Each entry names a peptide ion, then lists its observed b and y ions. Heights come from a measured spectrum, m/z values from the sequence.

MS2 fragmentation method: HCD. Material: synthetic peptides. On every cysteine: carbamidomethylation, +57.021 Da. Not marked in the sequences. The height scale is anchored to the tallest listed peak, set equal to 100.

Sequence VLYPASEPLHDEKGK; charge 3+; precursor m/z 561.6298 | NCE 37
923.495	100.0 y8
213.160	91.0 b2
654.333	71.0 y12²⁺
713.358	42.0 y6
462.251	39.0 y8²⁺
605.807	38.0 y11²⁺
204.134	31.0 y2
1139.569	27.0 y10
576.299	26.0 y5
357.182	17.0 y6²⁺
461.272	17.0 y4
570.288	17.0 y10²⁺
1210.606	17.0 y11
332.229	13.0 y3
735.865	13.0 y13²⁺
147.113	9.0 y1
1052.537	9.0 y9
826.442	8.0 y7
1307.659	3.0 y12
526.772	2.0 y9²⁺

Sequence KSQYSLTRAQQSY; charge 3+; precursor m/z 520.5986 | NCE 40
182.081	100.0 y1
269.113	28.0 y2
582.312	28.0 b10²⁺
507.256	11.0 b4
594.288	11.0 b5
646.341	10.0 b11²⁺
216.134	9.0 b2
1163.617	9.0 b10
344.193	8.0 b3
482.764	7.0 b8²⁺
518.283	6.0 b9²⁺
672.831	4.0 y11²⁺
707.372	4.0 b6
853.416	4.0 y7
1053.532	4.0 y9

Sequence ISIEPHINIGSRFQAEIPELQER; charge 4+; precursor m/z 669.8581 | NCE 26
855.114	100.0 y22³⁺
745.394	63.9 y19³⁺
826.103	50.0 y21³⁺
771.400	31.9 y6
386.203	29.2 y6²⁺
896.971	25.0 b16²⁺
201.123	23.6 b2
788.408	13.9 y20³⁺
943.990	11.1 y16²⁺
830.426	9.7 y14²⁺
953.513	9.7 b17²⁺
1117.587	8.3 y19²⁺
713.043	6.9 y18³⁺
1000.532	6.9 y17²⁺
545.304	4.2 y4
598.316	4.2 b16³⁺
674.347	4.2 y5
677.362	4.2 b6
732.902	4.2 b13²⁺
443.250	2.8 b4
886.968	2.8 y15²⁺
904.489	2.8 b8
432.220	1.4 y3
442.745	1.4 y7²⁺
758.399	1.4 y12²⁺
832.449	1.4 b15²⁺
884.484	1.4 y7

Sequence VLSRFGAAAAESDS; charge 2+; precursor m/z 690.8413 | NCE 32
873.494	100.0 b9
944.531	90.0 b10
1073.574	77.0 b11
802.457	58.0 b8
221.077	40.0 y2
437.251	29.0 b9²⁺
731.420	26.0 b7
308.109	25.0 y3
1168.523	21.0 y12
401.732	18.0 b8²⁺
213.160	15.0 b2
1160.606	15.0 b12
456.293	14.0 b4
106.050	13.0 y1
472.769	10.0 b10²⁺
437.151	7.0 y4
660.383	7.0 b6
603.361	5.0 b5
508.189	4.0 y5
537.291	3.0 b11²⁺
1081.491	3.0 y11
1275.633	3.0 b13
1281.607	3.0 y13
300.192	2.0 b3
366.214	1.0 b7²⁺
579.226	1.0 y6
580.807	1.0 b12²⁺

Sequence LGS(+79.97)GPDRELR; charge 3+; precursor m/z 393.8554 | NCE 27
288.203	100.0 y2
421.728	85.0 y7²⁺
287.177	61.0 y4²⁺
175.119	49.0 y1
393.217	41.0 y6²⁺
171.113	32.0 b2
533.737	14.0 y9²⁺
505.227	12.0 y8²⁺
417.246	9.0 y3
344.690	5.0 y5²⁺

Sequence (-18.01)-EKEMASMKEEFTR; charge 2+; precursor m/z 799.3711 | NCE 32
1027.488	100.0 y8
1098.525	74.0 y9
809.415	55.0 y6
369.177	50.0 b3
681.320	44.0 y5
940.456	41.0 y7
175.119	38.0 y1
240.134	37.0 b2
552.278	26.0 y4
1229.565	26.0 y10
423.235	23.0 y3
615.286	23.0 y10²⁺
500.217	20.0 b4
679.808	19.0 y11²⁺
549.766	18.0 y9²⁺
571.254	15.0 b5
1358.608	12.0 y11
276.167	7.0 y2
514.247	6.0 y8²⁺
1046.464	6.0 b9
658.286	5.0 b6
917.422	5.0 b8
789.327	4.0 b7
1175.507	4.0 b10

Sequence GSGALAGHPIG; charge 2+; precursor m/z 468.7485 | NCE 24
551.294	100.0 y6
664.378	76.0 y7
480.257	51.0 y5
273.119	48.0 b4
286.176	29.0 y3
386.203	24.0 b5
792.436	24.0 y9
145.061	14.0 b2
332.692	13.0 y7²⁺
457.241	11.0 b6
202.082	10.0 b3
735.415	8.0 y8
396.722	6.0 y9²⁺
423.235	6.0 y4
440.238	4.0 y10²⁺
651.321	4.0 b8
431.233	2.0 b10²⁺
189.123	1.0 y2
748.374	1.0 b9

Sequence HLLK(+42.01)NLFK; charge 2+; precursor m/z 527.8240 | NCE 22
804.498	100.0 y6
251.150	85.0 b2
917.582	38.0 y7
908.535	18.0 b7
691.414	17.0 y5
761.467	17.0 b6
147.113	15.0 y1
294.181	13.0 y2
364.234	8.0 b3
648.383	7.0 b5
459.295	4.0 y7²⁺
534.340	4.0 b4
381.237	3.0 b6²⁺
521.308	3.0 y4

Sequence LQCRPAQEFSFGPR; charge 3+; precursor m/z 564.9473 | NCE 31
726.346	100.0 y12²⁺
790.375	33.0 y13²⁺
563.294	22.0 y5
710.362	15.0 y6
242.150	11.0 b2
476.262	10.0 y4
839.405	10.0 y7
329.193	8.0 y3
646.331	6.0 y11²⁺
492.240	5.0 b8²⁺
983.473	5.0 b8
1135.553	4.0 y10
427.719	3.0 b7²⁺
854.430	3.0 b7
175.119	2.0 y1
363.689	2.0 b6²⁺
558.282	2.0 b4
967.463	2.0 y8
272.172	1.0 y2
568.280	1.0 y10²⁺

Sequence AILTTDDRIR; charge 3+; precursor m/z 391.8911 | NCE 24
495.272	100.0 y8²⁺
438.730	20.0 y7²⁺
185.128	7.0 b2
280.169	7.0 y4²⁺
388.206	3.0 y6²⁺
551.814	3.0 y9²⁺
175.119	2.0 y1
222.656	2.0 y3²⁺
444.304	1.0 y3

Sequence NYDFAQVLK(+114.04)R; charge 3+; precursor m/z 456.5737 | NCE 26
530.341	100.0 y3
629.409	60.0 y4
417.257	44.0 y2
757.468	19.0 y5
278.114	16.0 b2
545.804	14.0 y8²⁺
265.674	13.0 y3²⁺
414.756	13.0 y6²⁺
611.246	13.0 b5
739.305	13.0 b6
540.209	11.0 b4
175.119	9.0 y1
627.336	9.0 y9²⁺
828.505	9.0 y6
393.140	8.0 b3
488.290	8.0 y7²⁺
315.208	7.0 y4²⁺
379.238	6.0 y5²⁺
838.373	4.0 b7
209.132	2.0 y2²⁺